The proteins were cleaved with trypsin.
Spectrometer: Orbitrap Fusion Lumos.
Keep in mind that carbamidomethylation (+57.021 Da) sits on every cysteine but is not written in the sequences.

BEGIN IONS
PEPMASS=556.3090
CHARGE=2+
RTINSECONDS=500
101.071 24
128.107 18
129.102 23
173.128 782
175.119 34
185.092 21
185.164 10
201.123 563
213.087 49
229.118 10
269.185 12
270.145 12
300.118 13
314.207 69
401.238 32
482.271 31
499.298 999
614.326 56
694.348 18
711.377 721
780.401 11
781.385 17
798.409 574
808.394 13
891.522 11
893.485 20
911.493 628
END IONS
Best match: TVISPDPNLR [0.99]
PTMs: none
Molecular formula: C48H82N14O16
Mass error: +0.1 ppm
Matched intensity: 97%
Bonds covered: 6 of 9
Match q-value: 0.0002
Observed mass: 1110.603 Da
Order not shown by the fragments: T1-V2, P7-L9
Marked peaks: 175.119 is y_1 | 499.298 is y_4 | 614.326 is y_5 | 711.377 is y_6 | 798.409 is y_7 | 911.493 is y_8 | 201.123 is b_2 | 314.207 is b_3 | 401.238 is b_4 | 482.271 is y_4-NH3 | 694.348 is y_6-NH3 | 780.401 is y_7-H2O | 781.385 is y_7-NH3 | 893.485 is y_8-H2O | 173.128 is a_2 | 185.092 is internal SP | 213.087 is internal PD | 300.118 is internal SPD